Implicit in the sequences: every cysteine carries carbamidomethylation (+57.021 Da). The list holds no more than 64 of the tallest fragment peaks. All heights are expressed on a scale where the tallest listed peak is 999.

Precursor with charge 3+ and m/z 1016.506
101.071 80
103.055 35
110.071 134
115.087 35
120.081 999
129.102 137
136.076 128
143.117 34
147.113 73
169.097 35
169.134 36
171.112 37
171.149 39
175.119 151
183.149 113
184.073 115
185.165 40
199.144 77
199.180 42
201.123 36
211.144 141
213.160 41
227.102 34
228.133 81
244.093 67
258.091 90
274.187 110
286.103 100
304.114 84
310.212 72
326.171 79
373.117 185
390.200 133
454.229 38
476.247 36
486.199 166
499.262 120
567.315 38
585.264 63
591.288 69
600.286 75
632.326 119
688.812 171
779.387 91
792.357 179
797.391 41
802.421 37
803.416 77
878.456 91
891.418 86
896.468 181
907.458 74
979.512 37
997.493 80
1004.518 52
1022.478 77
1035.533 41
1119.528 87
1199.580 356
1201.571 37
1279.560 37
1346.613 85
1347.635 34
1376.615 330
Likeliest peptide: LPEVQETVTSDFLVLPCDLVCELGADK
Conf.: 98%
Mods: only the fixed ones
Molecular formula: C133H215N31O46S2
Bonds covered: 14 of 26
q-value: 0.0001
From protein: Mannose-1-phosphate guanyltransferase (NCU03548, Q1K4M0)
Location: 112-138
Fragment ions: {"imm Q": 101.071, "imm F": 120.081, "y1-18": 129.102, "int(LG-28)": 143.117, "y1": 147.113, "int(LG)": 171.112, "a2": 183.149, "int(LV-28)": 185.165, "int(TV)": 201.123, "b2": 211.144, "int(LV)": 213.160, "int(PE)": 227.102, "int(VQ)": 228.133, "int(GAD)": 244.093, "int(PC)": 258.091, "int(TSD-18)": 286.103, "int(TSD)": 304.114, "int(VLP)": 310.212, "int(PEV)": 326.171, "int(PCD)": 373.117, "y4": 390.200, "int(PEVQ)": 454.229, "int(LPCD)": 486.199, "b5": 567.315, "y6": 632.326, "y12^2+": 688.812, "b7-18": 779.387, "y7": 792.357, "b7": 797.391, "b8-18": 878.456, "y8": 891.418, "b8": 896.468, "b9-18": 979.512, "y9": 1004.518, "y10": 1119.528, "b11": 1199.580, "y11": 1279.560, "y12": 1376.615}

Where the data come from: Organism(s): Neurospora crassa. Conditions of this sample: strain: FGSC 2489; genotype: wild type; medium: Vogel's salts, pre-grown on 2% sucrose; treatment: glucomannodextrins; dose: 2 mM; time: 2 minute. For digestion, trypsin was used. Tandem mass spectra were obtained on Q Exactive.